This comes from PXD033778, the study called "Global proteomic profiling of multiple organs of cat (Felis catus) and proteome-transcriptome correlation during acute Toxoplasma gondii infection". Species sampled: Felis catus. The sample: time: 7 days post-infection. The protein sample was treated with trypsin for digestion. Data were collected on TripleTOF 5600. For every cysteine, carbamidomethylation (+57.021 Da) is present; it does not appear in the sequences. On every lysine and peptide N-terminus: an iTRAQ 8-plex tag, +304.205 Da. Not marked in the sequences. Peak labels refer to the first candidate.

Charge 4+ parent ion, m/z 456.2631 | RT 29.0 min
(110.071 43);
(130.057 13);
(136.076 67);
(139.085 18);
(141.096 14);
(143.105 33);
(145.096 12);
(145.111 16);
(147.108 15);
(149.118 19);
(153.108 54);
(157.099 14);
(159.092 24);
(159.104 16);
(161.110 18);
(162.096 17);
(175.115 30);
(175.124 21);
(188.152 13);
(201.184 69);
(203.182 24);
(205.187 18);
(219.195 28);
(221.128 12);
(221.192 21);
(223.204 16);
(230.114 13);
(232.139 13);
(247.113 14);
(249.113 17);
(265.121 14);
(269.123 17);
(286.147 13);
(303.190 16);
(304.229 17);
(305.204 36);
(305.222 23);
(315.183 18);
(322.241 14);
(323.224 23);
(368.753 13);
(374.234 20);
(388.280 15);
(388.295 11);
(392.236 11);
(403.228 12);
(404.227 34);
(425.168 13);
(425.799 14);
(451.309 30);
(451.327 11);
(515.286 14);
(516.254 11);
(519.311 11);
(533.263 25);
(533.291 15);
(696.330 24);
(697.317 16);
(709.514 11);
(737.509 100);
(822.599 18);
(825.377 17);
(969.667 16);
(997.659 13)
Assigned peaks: y3 +TQR at 404.227 | y4 +E at 533.263 | y5 +Y at 696.330 | y6 +E at 825.377 | b1 +K at 737.509 | b2(2+) +I at 425.799 | b3 +F at 997.659 | y2-NH3 at 286.147 | a1 at 709.514 | a2 at 822.599 | a3 at 969.667 | imm Y at 136.076
Candidate: KIFEYETQR, confident, 99%
Molecular formula: C69[13C]14H132N20[15N]2O23
Theoretical neutral mass: 1821.0246 Da
Precursor error: -0.7 ppm
Intensity explained: 26%
Protein match: LEM domain-containing protein (EMD, A0ABI7VTM4)
Protein positions: 37-45
Protein's organism: Felis catus
Measured neutral mass: 1821.023 Da